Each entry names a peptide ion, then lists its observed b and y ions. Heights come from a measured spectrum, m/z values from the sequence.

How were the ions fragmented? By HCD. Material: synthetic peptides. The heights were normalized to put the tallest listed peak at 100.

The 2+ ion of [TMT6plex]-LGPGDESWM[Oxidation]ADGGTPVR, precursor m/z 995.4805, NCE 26
m/z 175.1190 y 9 ion y1
m/z 343.2543 y 40 ion b1
m/z 371.2401 y 8 ion y3
m/z 400.2757 y 20 ion b2
m/z 472.2878 y 1 ion y4
m/z 529.3093 y 1 ion y5
m/z 554.3500 y 2 ion b4
m/z 586.3307 y 100 ion y6
m/z 669.3769 y 44 ion b5
m/z 701.3577 y 3 ion y7
m/z 772.3948 y 3 ion y8
m/z 795.8463 y 2 ion y15++
m/z 798.4195 y 9 ion b6
m/z 824.3570 y 8 ion y16++
m/z 885.4515 y 4 ion b7
m/z 919.4302 y 2 ion y9
m/z 1071.5309 y 2 ion b8
m/z 1105.5095 y 1 ion y10
m/z 1192.5415 y 3 ion y11
m/z 1218.5663 y 2 ion b9
m/z 1321.5841 y 10 ion y12
m/z 1404.6302 y 17 ion b11
m/z 1590.6853 y 2 ion y15
m/z 1619.7209 y 1 ion b14
m/z 1647.7068 y 5 ion y16

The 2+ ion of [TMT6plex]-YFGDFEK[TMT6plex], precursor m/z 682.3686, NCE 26
m/z 376.2757 y 37 ion y1
m/z 393.2336 y 57 ion b1
m/z 505.3183 y 12 ion y2
m/z 540.3019 y 24 ion b2
m/z 597.3234 y 6 ion b3
m/z 652.3867 y 98 ion y3
m/z 712.3503 y 100 ion b4
m/z 767.4137 y 9 ion y4
m/z 824.4351 y 33 ion y5
m/z 859.4188 y 8 ion b5
m/z 971.5035 y 64 ion y6
m/z 988.4614 y 25 ion b6

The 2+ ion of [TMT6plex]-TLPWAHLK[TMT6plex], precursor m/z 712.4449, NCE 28
m/z 331.2179 y 34 ion b1
m/z 376.2757 y 40 ion y1
m/z 444.3019 y 100 ion b2
m/z 489.3598 y 25 ion y2
m/z 490.7976 y 21 ion y6++
m/z 547.3396 y 16 ion y7++
m/z 626.4187 y 26 ion y3
m/z 697.4558 y 12 ion y4
m/z 727.4340 y 13 ion b4
m/z 798.4711 y 22 ion b5
m/z 935.5300 y 20 ion b6
m/z 980.5879 y 95 ion y6
m/z 1093.6720 y 8 ion y7

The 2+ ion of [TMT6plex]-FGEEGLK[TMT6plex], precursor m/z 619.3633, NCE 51
m/z 376.2757 y 100 ion y1
m/z 377.2386 y 79 ion b1
m/z 434.2601 y 69 ion b2
m/z 489.3598 y 18 ion y2
m/z 546.3813 y 33 ion y3
m/z 563.3027 y 87 ion b3
m/z 675.4238 y 11 ion y4
m/z 692.3453 y 47 ion b4
m/z 749.3668 y 31 ion b5
m/z 861.4879 y 6 ion y6

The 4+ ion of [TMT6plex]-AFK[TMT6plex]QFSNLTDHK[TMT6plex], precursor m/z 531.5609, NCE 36
m/z 257.1710 y 46 ion y2++
m/z 301.2073 y 4 ion b1
m/z 314.6844 y 13 ion y3++
m/z 365.2083 y 11 ion y4++
m/z 376.2757 y 54 ion y1
m/z 403.2704 y 18 ion b3++
m/z 421.7503 y 4 ion y5++
m/z 448.2757 y 3 ion b2
m/z 467.2997 y 32 ion b4++
m/z 478.7718 y 2 ion y6++
m/z 513.3347 y 49 ion y2
m/z 540.8339 y 22 ion b5++
m/z 583.3226 y 5 ion b11+++
m/z 584.3500 y 27 ion b6++
m/z 608.3454 y 2 ion y11+++
m/z 628.3616 y 32 ion y3
m/z 641.3714 y 100 ion b7++
m/z 697.9135 y 18 ion b8++
m/z 729.4092 y 22 ion y4
m/z 748.4373 y 7 ion b9++
m/z 805.9507 y 39 ion b10++
m/z 842.4933 y 2 ion y5
m/z 956.5363 y 1 ion y6
m/z 1043.5682 y 2 ion y7

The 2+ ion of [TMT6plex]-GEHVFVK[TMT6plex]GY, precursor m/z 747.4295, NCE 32
m/z 287.1917 y 14 ion b1
m/z 326.6844 y 2 ion b4++
m/z 400.2186 y 2 ion b5++
m/z 416.2343 y 63 ion b2
m/z 539.8160 y 4 ion y7++
m/z 553.2932 y 99 ion b3
m/z 596.3605 y 65 ion y3
m/z 628.3818 y 49 ion b7++
m/z 652.3616 y 89 ion b4
m/z 656.8925 y 20 ion b8++
m/z 695.4290 y 43 ion y4
m/z 799.4300 y 78 ion b5
m/z 842.4974 y 100 ion y5
m/z 898.4984 y 53 ion b6
m/z 941.5658 y 41 ion y6
m/z 1078.6246 y 28 ion y7
m/z 1207.6672 y 6 ion y8

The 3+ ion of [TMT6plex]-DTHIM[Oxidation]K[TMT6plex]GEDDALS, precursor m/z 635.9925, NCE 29
m/z 106.0499 y 10 ion y1
m/z 219.1339 y 40 ion y2
m/z 292.1555 y 70 ion b3++
m/z 345.1971 y 80 ion b1
m/z 348.6975 y 40 ion b4++
m/z 422.2152 y 30 ion b5++
m/z 446.2448 y 10 ion b2
m/z 583.3038 y 90 ion b3
m/z 600.8442 y 20 ion b6++
m/z 693.8762 y 10 ion b8++
m/z 781.3901 y 10 ion y12++
m/z 808.9031 y 50 ion b10++
m/z 844.4217 y 100 ion b11++

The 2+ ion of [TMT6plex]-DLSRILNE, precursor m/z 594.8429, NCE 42
m/z 148.0604 y 16 ion y1
m/z 262.1034 y 20 ion y2
m/z 345.1971 y 76 ion b1
m/z 351.2108 y 62 ion b4++
m/z 407.7528 y 11 ion b5++
m/z 458.2812 y 67 ion b2
m/z 464.2949 y 18 ion b6++
m/z 521.3163 y 20 ion b7++
m/z 545.3132 y 51 ion b3
m/z 644.3726 y 9 ion y5
m/z 731.4046 y 16 ion y6
m/z 814.4984 y 27 ion b5
m/z 844.4887 y 100 ion y7

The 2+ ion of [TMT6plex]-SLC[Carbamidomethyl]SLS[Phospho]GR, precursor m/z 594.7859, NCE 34
m/z 175.1190 y 100 ion y1
m/z 232.1404 y 45 ion y2
m/z 317.2022 y 42 ion b1
m/z 430.2863 y 22 ion b2
m/z 590.3170 y 37 ion b3
m/z 677.3490 y 37 ion b4
m/z 790.4330 y 10 ion b5

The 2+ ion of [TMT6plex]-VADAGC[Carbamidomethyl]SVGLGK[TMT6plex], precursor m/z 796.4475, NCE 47
m/z 329.2386 y 59 ion b1
m/z 376.2757 y 20 ion y1
m/z 400.2757 y 26 ion b2
m/z 433.2972 y 40 ion y2
m/z 515.3027 y 100 ion b3
m/z 546.3813 y 9 ion y3
m/z 586.3398 y 16 ion b4
m/z 603.4027 y 26 ion y4
m/z 643.3613 y 18 ion b5
m/z 702.4711 y 6 ion y5
m/z 789.5032 y 4 ion y6
m/z 803.3919 y 13 ion b6
m/z 890.4240 y 11 ion b7
m/z 989.4924 y 3 ion b8
m/z 1046.5138 y 4 ion b9
m/z 1077.5924 y 2 ion y9